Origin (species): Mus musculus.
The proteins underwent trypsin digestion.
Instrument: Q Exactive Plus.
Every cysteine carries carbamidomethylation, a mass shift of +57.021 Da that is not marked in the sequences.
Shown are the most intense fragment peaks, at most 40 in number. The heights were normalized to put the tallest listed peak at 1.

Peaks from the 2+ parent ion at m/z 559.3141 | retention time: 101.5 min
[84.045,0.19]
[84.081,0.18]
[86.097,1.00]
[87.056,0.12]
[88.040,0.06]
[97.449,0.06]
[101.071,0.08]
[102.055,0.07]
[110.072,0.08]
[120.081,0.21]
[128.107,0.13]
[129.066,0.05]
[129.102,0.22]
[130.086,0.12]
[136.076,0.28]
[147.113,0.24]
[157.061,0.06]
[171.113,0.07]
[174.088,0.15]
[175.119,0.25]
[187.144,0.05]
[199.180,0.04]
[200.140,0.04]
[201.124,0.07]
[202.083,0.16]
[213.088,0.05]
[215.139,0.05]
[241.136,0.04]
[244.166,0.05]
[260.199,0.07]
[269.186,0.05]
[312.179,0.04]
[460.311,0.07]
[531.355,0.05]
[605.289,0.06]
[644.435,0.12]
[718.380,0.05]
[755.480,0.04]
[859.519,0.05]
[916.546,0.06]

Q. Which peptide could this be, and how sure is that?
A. NSGSQLASLLK - 99%

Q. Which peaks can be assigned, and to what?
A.
m/z 84.045: imm Q-NH3
m/z 84.081: imm K-NH3
m/z 86.097: imm L/I
m/z 87.056: a1
m/z 101.071: imm Q
m/z 129.102: y1-H2O
m/z 130.086: y1-NH3
m/z 147.113: y1
m/z 174.088: a2
m/z 201.124: int SL
m/z 202.083: b2
m/z 260.199: y2
m/z 460.311: y4
m/z 531.355: y5
m/z 644.435: y6
m/z 755.480: y7-NH3
m/z 859.519: y8
m/z 916.546: y9

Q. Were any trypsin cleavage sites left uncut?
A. No missed cleavages.

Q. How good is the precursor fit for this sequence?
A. The deviation from the calculated m/z of 559.3142 is -0.2 ppm.

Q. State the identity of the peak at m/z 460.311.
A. The peak at m/z 460.311 is y4: the last 4 residues (SLLK), charge 1+.

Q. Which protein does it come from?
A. NAD(+) hydrolase SARM1 (Sarm1, Q6PDS3), residues 571 to 581.